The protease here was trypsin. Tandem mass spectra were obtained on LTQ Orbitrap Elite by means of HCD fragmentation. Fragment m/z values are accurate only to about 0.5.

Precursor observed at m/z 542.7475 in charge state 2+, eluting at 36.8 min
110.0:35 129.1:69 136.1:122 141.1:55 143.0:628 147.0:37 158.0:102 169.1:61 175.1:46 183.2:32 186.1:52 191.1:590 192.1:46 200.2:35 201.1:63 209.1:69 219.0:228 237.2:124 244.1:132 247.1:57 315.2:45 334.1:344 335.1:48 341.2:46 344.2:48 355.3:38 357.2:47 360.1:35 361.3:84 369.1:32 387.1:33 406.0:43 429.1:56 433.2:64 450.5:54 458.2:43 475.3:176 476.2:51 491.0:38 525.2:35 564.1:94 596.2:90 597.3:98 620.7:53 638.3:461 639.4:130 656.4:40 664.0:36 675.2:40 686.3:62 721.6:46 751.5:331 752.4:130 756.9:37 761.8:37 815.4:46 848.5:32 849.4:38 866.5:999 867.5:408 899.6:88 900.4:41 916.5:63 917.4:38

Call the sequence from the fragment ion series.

The neutral mass is 1083.480 Da for the 2+ precursor at m/z 542.7475.

Start at 19.018 (water plus a proton) and follow the y series from the C-terminus:
y1 175.1: +156.1 = R
y2 361.3: +186.2 = W
y3 475.3: +114.0 = N
y4 638.3: +163.0 = Y
y5 751.5: +113.2 = L/I
y6 866.5: +115.0 = D
The whole peptide (MH+) lies 218.0 above the last y ion, matching possibly A + F, or A + M(+15.99), or C + D, or M + S

From the N-terminus, the b series, with one proton (1.007) as its origin:
b2 219.0: +218.0 = possibly A + F, or A + M(+15.99), or C + D, or M + S
b3 334.1: +115.1 = D

These singly charged ions give only part of the sequence: {218.0}DLYNWR. L = Leu or Ile.

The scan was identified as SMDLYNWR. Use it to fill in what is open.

218.0: SM, 218.073 by calculation
Its calculated mass is 1083.481 Da, and the precursor gives 1083.480.

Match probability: 99%
Assigned peaks:
  866.5 y6
  191.1 a2
  638.3 y4
  867.5 y6 M+1
  334.1 b3
  751.5 y5
  219.0 b2
  475.3 y3
  752.4 y5 M+1
  639.4 y4 M+1
  136.1 imm(Y)
  158.0 y1-NH3
  361.3 y2
  201.1 b2-H2O
  476.2 y3 M+1
  344.2 y2-NH3
  175.1 y1
  849.4 y6-NH3
  848.5 y6-H2O